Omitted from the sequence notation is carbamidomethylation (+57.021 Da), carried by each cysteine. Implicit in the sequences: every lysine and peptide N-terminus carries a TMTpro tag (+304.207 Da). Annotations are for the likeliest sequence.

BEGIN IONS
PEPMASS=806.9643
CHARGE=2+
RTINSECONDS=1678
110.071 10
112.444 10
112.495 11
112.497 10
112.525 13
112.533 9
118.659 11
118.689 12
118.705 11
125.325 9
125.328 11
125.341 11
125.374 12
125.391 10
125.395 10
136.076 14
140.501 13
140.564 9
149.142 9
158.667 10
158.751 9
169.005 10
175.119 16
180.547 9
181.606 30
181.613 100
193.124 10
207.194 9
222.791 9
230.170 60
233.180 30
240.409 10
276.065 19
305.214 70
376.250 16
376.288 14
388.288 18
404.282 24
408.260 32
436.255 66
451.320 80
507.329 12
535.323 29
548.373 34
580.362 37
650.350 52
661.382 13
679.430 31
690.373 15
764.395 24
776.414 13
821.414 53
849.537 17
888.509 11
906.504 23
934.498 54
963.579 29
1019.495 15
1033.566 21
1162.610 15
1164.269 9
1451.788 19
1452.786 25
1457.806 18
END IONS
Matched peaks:
451.320  y1
305.214  whole tag
436.255  b1
934.498  b6
821.414  b5
650.350  b3
580.362  y2
408.260  a1
679.430  y3
535.323  b2
963.579  y6
764.395  b4
906.504  a6
1033.566  b7
849.537  y5
1162.610  b8
507.329  a2
Potential peptides:
1. MVDNGIVEK | high, 99%
Mods: only the fixed ones; Chemical formula: C58[13C]14H123N13[15N]4O21S; Theoretical neutral mass: 1611.9151 Da; Precursor mass error: -0.7 ppm; Explained intensity: 45%; Backbone bonds with an ion: 8 of 8; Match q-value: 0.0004; Source protein: Rap1 GTPase-GDP dissociation stimulator 1 (RAP1GDS1, P52306); Location: 353-361; Cleavage: one end was not made by the enzyme

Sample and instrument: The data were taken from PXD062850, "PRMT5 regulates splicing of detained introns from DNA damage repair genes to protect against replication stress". Source species: Homo sapiens. Experimental condition: material: Merkel cell carcinoma cells. Digestion of the proteins employed trypsin. Which instrument and fragmentation? Orbitrap Eclipse and HCD.